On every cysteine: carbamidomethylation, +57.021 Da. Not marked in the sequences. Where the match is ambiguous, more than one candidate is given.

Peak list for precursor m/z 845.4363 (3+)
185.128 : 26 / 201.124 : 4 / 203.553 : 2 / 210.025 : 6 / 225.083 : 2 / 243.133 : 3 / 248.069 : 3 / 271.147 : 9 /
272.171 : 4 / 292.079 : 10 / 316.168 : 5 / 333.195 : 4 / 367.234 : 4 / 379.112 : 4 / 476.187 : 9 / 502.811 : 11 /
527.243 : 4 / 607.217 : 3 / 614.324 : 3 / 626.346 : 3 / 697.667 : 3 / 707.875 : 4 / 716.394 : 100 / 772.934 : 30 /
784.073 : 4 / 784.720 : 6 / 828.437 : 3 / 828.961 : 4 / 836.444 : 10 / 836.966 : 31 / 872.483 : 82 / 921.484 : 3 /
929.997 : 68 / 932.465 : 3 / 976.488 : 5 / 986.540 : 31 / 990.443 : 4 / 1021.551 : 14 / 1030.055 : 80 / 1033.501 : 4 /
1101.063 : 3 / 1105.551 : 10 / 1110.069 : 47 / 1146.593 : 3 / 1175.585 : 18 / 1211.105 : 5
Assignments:
- y2 +PR, 272.171
- y8^2+, 502.811
- y12^2+, 716.394
- y13^2+ +I, 772.934
- y14^2+ +Q, 836.966
- y15^2+ +A, 872.483
- y16^2+ +D, 929.997
- y17^2+ +L, 986.540
- y18^2+ +S, 1030.055
- y19^2+ +C, 1110.069
- y20^2+ +M, 1175.585
- y21^2+ +A, 1211.105
- b2 +LA, 185.128
- b3 +M, 316.168
- b9, 990.443
- y12-17^2+, 707.875
- y16-17^2+, 921.484
- y19-18^2+, 1101.063
- int. SL, 201.124
- int. CS, 248.069
- int. MC, 292.079
- int. MCS, 379.112
Putative peptide: LAMCSLDAQIPSQDRHQVIVPR (prob. 0.99)
Mods: only the fixed ones
Monoisotopic mass: 2533.2893 Da
Matched intensity: 82%
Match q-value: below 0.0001
Species: Pseudomonas aeruginosa
Order taken from the database: P11-D14, R15-V20, P21-R22

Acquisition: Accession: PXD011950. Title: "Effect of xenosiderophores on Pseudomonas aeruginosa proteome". Organism of origin: Pseudomonas aeruginosa PAO1. Cells lysed by sonication; protein precipitated with ammonium acetate in methanol, reduced, alkylated and digested with trypsin; nanoLC-MS/MS on an EASY-nLC 1000 with a Q Exactive Plus, label-free shotgun proteomics. Sample details: strain: PAO1; material: cell lysate; medium: iron-starvation medium. The peptides result from digestion with trypsin.